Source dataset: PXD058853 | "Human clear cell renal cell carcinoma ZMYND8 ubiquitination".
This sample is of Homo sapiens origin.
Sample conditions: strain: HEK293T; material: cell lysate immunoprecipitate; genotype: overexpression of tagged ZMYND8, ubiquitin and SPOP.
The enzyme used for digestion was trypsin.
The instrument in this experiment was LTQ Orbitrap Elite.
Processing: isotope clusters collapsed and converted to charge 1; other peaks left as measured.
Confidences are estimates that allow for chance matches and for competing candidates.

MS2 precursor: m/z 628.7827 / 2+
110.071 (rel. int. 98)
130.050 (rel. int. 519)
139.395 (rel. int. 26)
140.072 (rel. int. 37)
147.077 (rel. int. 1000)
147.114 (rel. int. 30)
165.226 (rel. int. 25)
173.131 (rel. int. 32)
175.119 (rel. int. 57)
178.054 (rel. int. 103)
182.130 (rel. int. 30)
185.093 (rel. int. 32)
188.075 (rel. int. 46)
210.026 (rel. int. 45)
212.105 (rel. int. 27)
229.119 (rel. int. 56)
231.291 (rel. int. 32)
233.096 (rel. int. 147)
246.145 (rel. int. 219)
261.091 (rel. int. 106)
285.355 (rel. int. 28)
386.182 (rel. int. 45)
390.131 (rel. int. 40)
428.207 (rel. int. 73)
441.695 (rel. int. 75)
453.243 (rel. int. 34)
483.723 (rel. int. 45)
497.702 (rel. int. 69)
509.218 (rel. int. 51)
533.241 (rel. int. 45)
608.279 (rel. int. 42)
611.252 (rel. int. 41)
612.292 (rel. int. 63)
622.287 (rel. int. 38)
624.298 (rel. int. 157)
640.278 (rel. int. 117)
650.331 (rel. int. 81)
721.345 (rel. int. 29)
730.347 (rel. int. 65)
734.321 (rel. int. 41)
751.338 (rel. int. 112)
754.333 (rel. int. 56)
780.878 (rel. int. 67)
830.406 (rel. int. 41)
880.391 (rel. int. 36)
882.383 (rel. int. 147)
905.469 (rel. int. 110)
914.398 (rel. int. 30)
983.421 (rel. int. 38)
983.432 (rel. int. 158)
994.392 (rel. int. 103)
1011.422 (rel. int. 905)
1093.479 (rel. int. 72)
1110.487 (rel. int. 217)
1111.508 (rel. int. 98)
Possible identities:
#1 MEELHNQEVQ | 99%
Formula: C51H81N15O20S; Calculated mass: 1255.5503 Da; Precursor mass error: +0.4 ppm; Explained intensity: 68%; Bonds covered: 7 of 9; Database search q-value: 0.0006; From protein: Non-POU domain-containing octamer-binding protein (NONO, Q15233); Peptide ends: one end was not made by the enzyme
Explained peaks: 147.08 (y1); 1011.42 (b8); 130.05 (y1-NH3); 246.15 (y2); 1110.49 (b9); 983.43 (a8); 233.10 (a2); 882.38 (b7); 640.28 (b5); 261.09 (b2); 994.39 (b8-NH3); 110.07 (imm H); 441.70 (b7++); 1093.48 (b9-NH3); 497.70 (b8-NH3++); 754.33 (b6); 229.12 (y2-NH3); 390.13 (b3)